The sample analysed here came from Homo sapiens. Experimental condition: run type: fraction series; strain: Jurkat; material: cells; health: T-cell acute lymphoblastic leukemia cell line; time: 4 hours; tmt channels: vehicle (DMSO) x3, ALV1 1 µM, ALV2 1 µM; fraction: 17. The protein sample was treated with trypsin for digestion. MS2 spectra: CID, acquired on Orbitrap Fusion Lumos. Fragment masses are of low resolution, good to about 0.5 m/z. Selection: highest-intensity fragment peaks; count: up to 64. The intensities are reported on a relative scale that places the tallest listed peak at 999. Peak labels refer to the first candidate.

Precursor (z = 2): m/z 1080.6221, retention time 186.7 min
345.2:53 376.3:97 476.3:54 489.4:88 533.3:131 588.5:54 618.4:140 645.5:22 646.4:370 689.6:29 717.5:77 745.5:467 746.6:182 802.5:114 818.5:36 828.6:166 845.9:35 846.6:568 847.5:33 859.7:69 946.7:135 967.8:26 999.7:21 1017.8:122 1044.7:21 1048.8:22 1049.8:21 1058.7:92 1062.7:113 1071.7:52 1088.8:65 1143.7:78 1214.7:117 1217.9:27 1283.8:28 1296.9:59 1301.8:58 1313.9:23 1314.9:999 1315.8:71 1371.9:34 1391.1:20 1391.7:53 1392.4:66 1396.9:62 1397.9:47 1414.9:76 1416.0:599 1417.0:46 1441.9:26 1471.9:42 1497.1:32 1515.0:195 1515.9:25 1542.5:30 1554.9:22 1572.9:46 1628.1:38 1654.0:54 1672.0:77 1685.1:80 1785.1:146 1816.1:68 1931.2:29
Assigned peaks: 376.3 y1, 489.4 y2, 588.5 y3, 689.6 y4, 746.6 y5, 859.7 y6, 946.7 y7, 1017.8 y8, 1088.8 y9, 1217.9 y10, 1314.9 y11, 1416.0 y12, 1515.0 y13, 1628.1 y14, 1685.1 y15, 1816.1 y16, 345.2 b1, 476.3 b2, 533.3 b3, 646.4 b4, 745.5 b5, 846.6 b6, 1143.7 b9, 1214.7 b10, 1301.8 b11, 1414.9 b12, 1471.9 b13, 1572.9 b14, 1672.0 b15, 1785.1 b16, 999.7 y8-H2O, 1296.9 y11-H2O, 1497.1 y13-H2O, 828.6 b6-H2O, 1283.8 b11-H2O, 1396.9 b12-H2O, 1554.9 b14-H2O, 1654.0 b15-H2O, 618.4 a4, 717.5 a5, 818.5 a6, 1044.7 a8, 847.5 b6 M+1, 1315.8 y11 M+1, 1417.0 y12 M+1, 1515.9 y13 M+1
Putative peptide: [TMT6plex]-DMGLVTPEAASLGTVIK[TMT6plex]
Confidence: 99%
Modified residues: a TMT 6/10/11-plex tag on the N-terminus and a TMT 6/10/11-plex tag on K17
Matched intensity: 88%
Bonds covered: 16 of 16
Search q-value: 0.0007
Source protein: Cyclin-dependent kinase 12 (CDK12, Q9NYV4)
Protein's organism: Homo sapiens
Measured neutral mass: 2159.230 Da
Residues the ladder does not order: none